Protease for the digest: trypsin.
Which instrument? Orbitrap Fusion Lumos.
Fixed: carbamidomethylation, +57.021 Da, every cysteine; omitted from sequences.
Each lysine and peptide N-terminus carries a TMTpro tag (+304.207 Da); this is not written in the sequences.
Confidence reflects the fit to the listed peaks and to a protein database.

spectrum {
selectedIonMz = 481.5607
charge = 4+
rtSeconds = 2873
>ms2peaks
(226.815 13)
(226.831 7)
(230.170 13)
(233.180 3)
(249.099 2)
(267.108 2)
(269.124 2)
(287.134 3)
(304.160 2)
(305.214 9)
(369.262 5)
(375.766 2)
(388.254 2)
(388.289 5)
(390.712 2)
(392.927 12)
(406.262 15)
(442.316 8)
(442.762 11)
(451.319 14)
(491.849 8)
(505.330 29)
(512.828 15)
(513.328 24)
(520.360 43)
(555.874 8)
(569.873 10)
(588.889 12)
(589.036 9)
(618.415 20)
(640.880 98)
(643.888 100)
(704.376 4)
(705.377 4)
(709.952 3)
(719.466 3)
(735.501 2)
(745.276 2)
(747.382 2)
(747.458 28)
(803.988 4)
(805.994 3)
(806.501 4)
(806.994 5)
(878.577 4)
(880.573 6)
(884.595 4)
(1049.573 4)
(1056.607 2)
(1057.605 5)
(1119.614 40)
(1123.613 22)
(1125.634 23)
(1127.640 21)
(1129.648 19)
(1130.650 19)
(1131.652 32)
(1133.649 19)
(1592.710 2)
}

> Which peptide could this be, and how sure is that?
TVLEHGVKK
Confidence: confident
Runners-up: n/a

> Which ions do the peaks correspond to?
520.36: y4++, 505.33: b2+, 747.46: b4+, 618.42: b3+, 406.26: b1+, 451.32: y1+, 588.89: y5++, 392.93: y5+++, 442.76: b5++, 305.21: tag ion, 491.85: y3++, 442.32: y2++, 719.47: a4+, 709.95: y7++

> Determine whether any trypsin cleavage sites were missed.
Missed cleavages: 1; C-terminal to K8.

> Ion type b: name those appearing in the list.
b1, b2, b3, b4 and b5.